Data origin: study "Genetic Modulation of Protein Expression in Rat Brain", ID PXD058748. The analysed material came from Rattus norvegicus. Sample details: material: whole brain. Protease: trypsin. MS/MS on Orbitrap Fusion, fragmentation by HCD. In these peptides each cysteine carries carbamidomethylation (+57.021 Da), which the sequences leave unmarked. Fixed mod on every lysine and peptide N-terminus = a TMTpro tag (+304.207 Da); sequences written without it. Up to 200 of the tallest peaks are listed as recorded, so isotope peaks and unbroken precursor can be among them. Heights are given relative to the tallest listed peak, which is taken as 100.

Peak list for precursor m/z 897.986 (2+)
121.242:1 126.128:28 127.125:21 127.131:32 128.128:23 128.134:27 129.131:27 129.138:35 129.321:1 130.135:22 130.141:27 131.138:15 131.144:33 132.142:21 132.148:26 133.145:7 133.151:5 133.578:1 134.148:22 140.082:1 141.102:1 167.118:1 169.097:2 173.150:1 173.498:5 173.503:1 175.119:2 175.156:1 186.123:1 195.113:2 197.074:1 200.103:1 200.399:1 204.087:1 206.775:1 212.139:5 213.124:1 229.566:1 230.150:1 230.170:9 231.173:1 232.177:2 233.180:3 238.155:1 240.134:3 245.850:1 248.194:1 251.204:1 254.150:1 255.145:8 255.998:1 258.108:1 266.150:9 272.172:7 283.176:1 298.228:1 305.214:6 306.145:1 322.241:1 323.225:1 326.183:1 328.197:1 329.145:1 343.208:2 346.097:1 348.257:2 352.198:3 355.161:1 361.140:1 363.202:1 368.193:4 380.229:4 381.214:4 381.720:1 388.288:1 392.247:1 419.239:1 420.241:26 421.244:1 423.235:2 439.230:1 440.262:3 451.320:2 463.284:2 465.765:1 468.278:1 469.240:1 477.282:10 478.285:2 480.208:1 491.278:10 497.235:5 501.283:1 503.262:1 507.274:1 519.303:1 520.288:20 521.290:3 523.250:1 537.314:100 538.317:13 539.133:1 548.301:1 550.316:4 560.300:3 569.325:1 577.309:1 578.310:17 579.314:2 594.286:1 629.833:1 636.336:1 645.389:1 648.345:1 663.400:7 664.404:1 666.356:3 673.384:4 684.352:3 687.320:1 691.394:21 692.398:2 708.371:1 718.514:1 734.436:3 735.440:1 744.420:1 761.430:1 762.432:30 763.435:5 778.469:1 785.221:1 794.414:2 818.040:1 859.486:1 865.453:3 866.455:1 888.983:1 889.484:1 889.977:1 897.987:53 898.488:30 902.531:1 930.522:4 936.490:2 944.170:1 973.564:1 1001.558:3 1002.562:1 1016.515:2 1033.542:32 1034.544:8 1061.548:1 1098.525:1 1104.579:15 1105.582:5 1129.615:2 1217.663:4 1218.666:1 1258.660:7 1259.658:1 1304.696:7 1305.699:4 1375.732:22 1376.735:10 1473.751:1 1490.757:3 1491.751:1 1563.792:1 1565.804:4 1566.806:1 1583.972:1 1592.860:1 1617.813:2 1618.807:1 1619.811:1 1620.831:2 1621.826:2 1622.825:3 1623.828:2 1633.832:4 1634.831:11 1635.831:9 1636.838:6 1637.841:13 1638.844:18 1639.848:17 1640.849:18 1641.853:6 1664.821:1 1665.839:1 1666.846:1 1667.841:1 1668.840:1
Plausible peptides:
1. DASLAPAAQEPPAPR: 99%
PTMs: only the fixed ones | Molecular formula: C72[13C]7H128N20[15N]2O25 | Calculated monoisotopic mass: 1793.9597 Da | Backbone bonds with an ion: 14 of 14 | Measured neutral mass: 1793.957 Da | Order not shown by the fragments: none
Ions assigned: [(537.314, "y5"), (897.987, "precursor²⁺"), (129.138, "tag reporter"), (131.144, "tag reporter"), (127.131, "tag reporter"), (1033.542, "y10"), (762.432, "b5"), (898.488, "precursor²⁺ M+1"), (126.128, "tag reporter"), (130.141, "tag reporter"), (128.134, "tag reporter"), (129.131, "tag reporter"), (132.148, "tag reporter"), (420.241, "b1"), (128.128, "tag reporter"), (134.148, "tag reporter"), (1375.732, "y14"), (130.135, "tag reporter"), (132.142, "tag reporter"), (127.125, "tag reporter"), (691.394, "b4"), (520.288, "y5-NH3"), (578.310, "b3"), (131.138, "tag reporter"), (1104.579, "y11"), (538.317, "y5 M+1"), (1376.735, "y14 M+1"), (491.278, "b2"), (266.150, "internal PPA"), (255.145, "y2-NH3"), (1034.544, "y10 M+1"), (663.400, "a4"), (133.145, "tag reporter"), (272.172, "y2"), (1258.660, "b10"), (1304.696, "y13"), (305.214, "tag ion"), (133.151, "tag reporter"), (763.435, "b5 M+1"), (497.235, "internal PAAQE"), (1105.582, "y11 M+1"), (1217.663, "y12"), (368.193, "internal PAAQ"), (930.522, "b7"), (673.384, "b4-H2O"), (550.316, "a3"), (1305.699, "y13 M+1"), (440.262, "y4"), (734.436, "a5"), (560.300, "b3-H2O"), (865.453, "y8"), (1001.558, "b8"), (521.290, "y5-NH3 M+1"), (240.134, "internal APA"), (666.356, "y6"), (175.119, "y1"), (463.284, "a2"), (692.398, "b4 M+1"), (1129.615, "b9"), (195.113, "internal PP"), (423.235, "y4-NH3"), (579.314, "b3 M+1"), (794.414, "y7"), (169.097, "internal AP"), (936.490, "y9"), (1016.515, "y10-NH3"), (343.208, "y3"), (1218.666, "y12 M+1"), (1259.658, "b10 M+1"), (421.244, "b1 M+1"), (258.108, "internal QE"), (744.420, "b5-H2O"), (326.183, "y3-NH3"), (594.286, "internal PAAQEP"), (141.102, "internal AP-CO"), (1002.562, "b8 M+1"), (329.145, "internal AQE"), (363.202, "internal PPAP"), (888.983, "precursor-H2O²⁺"), (889.484, "precursor-H2O²⁺ M+1"), (392.247, "a1"), (902.531, "a7"), (664.404, "a4 M+1"), (200.103, "internal AQ"), (648.345, "y6-H2O"), (866.455, "y8 M+1"), (355.161, "internal QEP"), (973.564, "a8"), (859.486, "b6"), (735.440, "a5 M+1"), (167.118, "internal PP-CO")]